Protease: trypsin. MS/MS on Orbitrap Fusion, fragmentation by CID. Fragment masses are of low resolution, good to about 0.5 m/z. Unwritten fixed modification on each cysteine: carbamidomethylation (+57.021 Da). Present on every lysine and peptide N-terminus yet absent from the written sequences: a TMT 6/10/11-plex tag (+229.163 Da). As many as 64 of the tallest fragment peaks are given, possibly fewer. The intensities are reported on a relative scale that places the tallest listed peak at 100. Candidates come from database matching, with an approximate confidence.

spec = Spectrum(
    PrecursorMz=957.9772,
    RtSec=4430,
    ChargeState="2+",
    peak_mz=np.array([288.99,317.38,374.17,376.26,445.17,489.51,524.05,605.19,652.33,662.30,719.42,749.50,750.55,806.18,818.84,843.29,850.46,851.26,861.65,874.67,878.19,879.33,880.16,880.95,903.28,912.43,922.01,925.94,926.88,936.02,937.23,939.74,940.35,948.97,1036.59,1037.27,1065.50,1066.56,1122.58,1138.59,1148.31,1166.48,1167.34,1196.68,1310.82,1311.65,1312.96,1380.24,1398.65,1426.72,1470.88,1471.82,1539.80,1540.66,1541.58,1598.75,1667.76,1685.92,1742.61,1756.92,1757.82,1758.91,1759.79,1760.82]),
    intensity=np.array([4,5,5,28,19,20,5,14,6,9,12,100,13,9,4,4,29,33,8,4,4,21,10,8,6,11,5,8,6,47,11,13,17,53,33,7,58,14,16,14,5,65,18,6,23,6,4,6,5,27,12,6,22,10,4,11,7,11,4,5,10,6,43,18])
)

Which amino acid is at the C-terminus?
Lysine (K).

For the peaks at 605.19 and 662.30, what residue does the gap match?
The step is 57.11; glycine (G) has residue mass 57.02 and matches it.

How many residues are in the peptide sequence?
Number of residues: 14.

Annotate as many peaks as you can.
317.38,b1
374.17,b2
376.26,y1
445.17,b3
489.51,y2
605.19,b4
652.33,y3
662.30,b5
719.42,b6
749.50,y4
750.55,y4 M+1
850.46,y5
879.33,b7
880.16,b7 M+1
948.97,p-H2O^2
1036.59,y7
1065.50,b9
1066.56,b9 M+1
1148.31,b10-H2O
1166.48,b10
1167.34,b10 M+1
1196.68,y8
1310.82,y10
1311.65,y10 M+1
1398.65,a12
1426.72,b12
1470.88,y11
1471.82,y11 M+1
1539.80,b13
1540.66,b13 M+1
1598.75,y13

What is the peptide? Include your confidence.
1) SGACGGCGETPYLK [0.99]